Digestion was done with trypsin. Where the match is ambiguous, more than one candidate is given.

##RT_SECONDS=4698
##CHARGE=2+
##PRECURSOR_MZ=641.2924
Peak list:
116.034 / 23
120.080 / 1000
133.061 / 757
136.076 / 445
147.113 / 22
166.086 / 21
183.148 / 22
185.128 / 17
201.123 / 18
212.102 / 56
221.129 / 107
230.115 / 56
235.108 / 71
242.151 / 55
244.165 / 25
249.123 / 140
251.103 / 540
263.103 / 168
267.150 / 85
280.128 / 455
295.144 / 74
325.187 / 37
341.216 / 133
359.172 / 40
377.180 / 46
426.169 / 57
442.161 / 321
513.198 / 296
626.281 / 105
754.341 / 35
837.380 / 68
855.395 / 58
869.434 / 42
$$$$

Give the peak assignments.
116.034: y1-NH3
120.080: imm F
133.061: y1
136.076: imm Y
185.128: AL internal
212.102: QT-H2O internal
221.129: TF-CO internal
230.115: QT internal
235.108: YA internal
242.151: LQ internal
249.123: TF internal
251.103: a2
263.103: y2-NH3
267.150: FF-CO internal
280.128: y2
295.144: FF internal
359.172: QTF-H2O internal
377.180: QTF internal
442.161: b3
513.198: b4
626.281: b5
754.341: b6
837.380: b7-H2O
855.395: b7

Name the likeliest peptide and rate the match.
DYYALQTFFN (very strong, 99%)

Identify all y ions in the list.
y1 and y2.

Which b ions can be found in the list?
b3, b4, b5, b6 and b7.

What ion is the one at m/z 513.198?
Assignment for m/z 513.198: b4, i.e. the first 4 residues (DYYA), charge 1+.

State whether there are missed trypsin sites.
The peptide contains none.